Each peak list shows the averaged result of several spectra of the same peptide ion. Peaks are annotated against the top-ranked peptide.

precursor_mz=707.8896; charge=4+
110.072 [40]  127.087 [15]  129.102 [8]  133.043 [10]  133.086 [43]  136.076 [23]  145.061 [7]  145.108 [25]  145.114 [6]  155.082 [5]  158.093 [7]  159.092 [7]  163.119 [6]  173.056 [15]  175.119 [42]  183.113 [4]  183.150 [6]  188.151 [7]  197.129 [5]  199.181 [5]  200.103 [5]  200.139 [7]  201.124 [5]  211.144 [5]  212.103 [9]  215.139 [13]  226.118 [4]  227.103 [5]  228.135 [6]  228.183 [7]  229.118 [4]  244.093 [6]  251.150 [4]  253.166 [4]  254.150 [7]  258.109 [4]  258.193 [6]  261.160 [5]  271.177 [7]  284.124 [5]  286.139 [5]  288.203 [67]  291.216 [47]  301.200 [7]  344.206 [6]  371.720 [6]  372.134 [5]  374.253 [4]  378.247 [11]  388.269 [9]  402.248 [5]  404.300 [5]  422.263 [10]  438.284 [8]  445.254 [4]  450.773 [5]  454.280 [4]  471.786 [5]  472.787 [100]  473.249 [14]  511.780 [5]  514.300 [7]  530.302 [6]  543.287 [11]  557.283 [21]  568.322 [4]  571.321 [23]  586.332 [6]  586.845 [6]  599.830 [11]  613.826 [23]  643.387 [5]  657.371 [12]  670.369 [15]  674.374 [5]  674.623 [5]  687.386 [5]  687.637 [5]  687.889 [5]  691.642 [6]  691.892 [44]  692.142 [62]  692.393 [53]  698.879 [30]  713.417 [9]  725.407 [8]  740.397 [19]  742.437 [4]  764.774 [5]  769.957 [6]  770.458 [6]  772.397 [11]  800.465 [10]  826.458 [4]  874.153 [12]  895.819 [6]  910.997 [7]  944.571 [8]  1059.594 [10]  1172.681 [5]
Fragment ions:
y1 +R	175.119
y2 +I	288.203
y4 +PE	514.300
y5 +G	571.321
y6^2 +K[+144.1021]	422.263
y7 +T	944.571
y7^2	472.787
y8 +D	1059.594
y8^2	530.302
y9 +L	1172.681
y9^2	586.845
y10^2 +L	643.387
b2 +[+144.1021]-AQ	344.206
b3 +E	473.249
b4 +L	586.332
b5 +R	742.437
b5^2	371.720
b8^2 +PNC[+57.0215]	557.283
b9^2 +L	613.826
b10^2 +L	670.369
b11^2 +G	698.879
b12^2 +M[+15.9949]	772.397
y1-NH3	158.093
y2-NH3	271.177
b4-H2O	568.322
b5-NH3	725.407
a1	188.151
a3	445.254
prec-CH4SO^4	691.892
int. GPE	284.124
int. PNC[+57.0215]	372.134
C(cam) immonium	133.043
whole tag	145.108
prec-CH4SO^4 iso1	692.142
prec-CH4SO^4 iso2	692.393
Best candidate: [+144.1021]-AQELRPNC[+57.0215]LLGM[+15.9949]LLDTK[+144.1021]GPEIR
Confidence in the match: confident
PTMs: an iTRAQ 4-plex tag on the N-terminus, carbamidomethylation on C8, oxidation on M12 and an iTRAQ 4-plex tag on K17
Order not fixed by the main ion series: A1-Q2, P6-C8, P19-E20

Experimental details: This sample is of Plasmodium falciparum origin. MS/MS fragmentation: HCD.